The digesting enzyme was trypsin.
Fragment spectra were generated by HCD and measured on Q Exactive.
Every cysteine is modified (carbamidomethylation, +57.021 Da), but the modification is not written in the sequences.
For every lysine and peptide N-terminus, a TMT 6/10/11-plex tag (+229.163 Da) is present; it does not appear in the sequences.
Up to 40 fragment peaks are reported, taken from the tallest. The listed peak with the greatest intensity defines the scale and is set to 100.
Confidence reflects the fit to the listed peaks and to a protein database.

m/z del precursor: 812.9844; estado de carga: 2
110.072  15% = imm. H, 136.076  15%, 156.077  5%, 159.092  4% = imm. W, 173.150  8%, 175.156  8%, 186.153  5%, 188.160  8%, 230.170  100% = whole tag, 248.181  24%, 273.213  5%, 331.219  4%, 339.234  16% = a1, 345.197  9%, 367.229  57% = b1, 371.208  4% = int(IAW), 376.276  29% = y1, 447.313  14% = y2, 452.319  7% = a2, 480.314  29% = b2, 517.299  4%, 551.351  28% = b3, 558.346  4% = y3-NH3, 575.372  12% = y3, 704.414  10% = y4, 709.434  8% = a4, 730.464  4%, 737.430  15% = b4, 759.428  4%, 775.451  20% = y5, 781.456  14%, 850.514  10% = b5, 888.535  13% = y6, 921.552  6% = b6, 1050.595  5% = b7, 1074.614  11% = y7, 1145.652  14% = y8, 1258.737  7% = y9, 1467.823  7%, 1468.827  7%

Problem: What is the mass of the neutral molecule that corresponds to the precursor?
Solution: Neutral mass: 1623.954 Da; formula: (m/z − 1.00728) × 2.

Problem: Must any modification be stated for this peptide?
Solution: No modifications to list.

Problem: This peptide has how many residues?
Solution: Its length is 10 residues.

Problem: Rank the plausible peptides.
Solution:
1. HIAWLAEQAK: confident, 99%

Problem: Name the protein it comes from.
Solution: Beta-2-syntrophin (SNTB2, Q13425), residues 328 to 337.

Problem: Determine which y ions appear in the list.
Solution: y1, y2, y3, y4, y5, y6, y7, y8 and y9.